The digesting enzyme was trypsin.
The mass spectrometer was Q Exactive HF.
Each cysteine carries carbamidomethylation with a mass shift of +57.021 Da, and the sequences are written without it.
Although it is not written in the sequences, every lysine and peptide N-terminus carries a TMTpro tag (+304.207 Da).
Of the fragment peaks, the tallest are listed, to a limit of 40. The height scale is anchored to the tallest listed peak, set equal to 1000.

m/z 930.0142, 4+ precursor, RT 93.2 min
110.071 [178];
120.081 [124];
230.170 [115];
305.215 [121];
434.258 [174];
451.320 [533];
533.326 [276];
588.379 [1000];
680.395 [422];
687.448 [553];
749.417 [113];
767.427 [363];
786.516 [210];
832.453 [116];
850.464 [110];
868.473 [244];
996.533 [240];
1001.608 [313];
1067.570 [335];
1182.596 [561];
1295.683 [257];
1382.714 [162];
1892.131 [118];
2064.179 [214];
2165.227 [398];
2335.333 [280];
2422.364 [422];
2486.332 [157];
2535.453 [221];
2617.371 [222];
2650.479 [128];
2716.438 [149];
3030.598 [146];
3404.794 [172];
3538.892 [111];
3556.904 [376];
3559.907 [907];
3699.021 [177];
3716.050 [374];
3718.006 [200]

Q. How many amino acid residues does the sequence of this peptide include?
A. 26 residues.

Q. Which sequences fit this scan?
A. EVFSTQADLSGITGDKDLMVSQVVHK [very high, 99%]

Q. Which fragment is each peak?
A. H immonium (110.071), F immonium (120.081), cleaved tag (305.215), b1 (434.258), y1 (451.320), b2 (533.326), y2 (588.379), b3 (680.395), y3 (687.448), b4-H2O (749.417), b4 (767.427), y4 (786.516), b5-H2O (850.464), b5 (868.473), b6 (996.533), y6 (1001.608), b7 (1067.570), b8 (1182.596), b9 (1295.683), b10 (1382.714), y11 (1892.131), y13 (2064.179), y14 (2165.227), y16 (2335.333), y17 (2422.364), b18 (2486.332), y18 (2535.453), b19 (2617.371), y19 (2650.479), b20 (2716.438), b23 (3030.598)

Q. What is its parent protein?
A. Serine protease inhibitor A3N (Serpina3n, P09006), residues 333 to 358; it is shared, with other genes numbering 1.

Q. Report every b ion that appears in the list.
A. b1, b2, b3, b4, b5, b6, b7, b8, b9, b10, b18, b19, b20 and b23.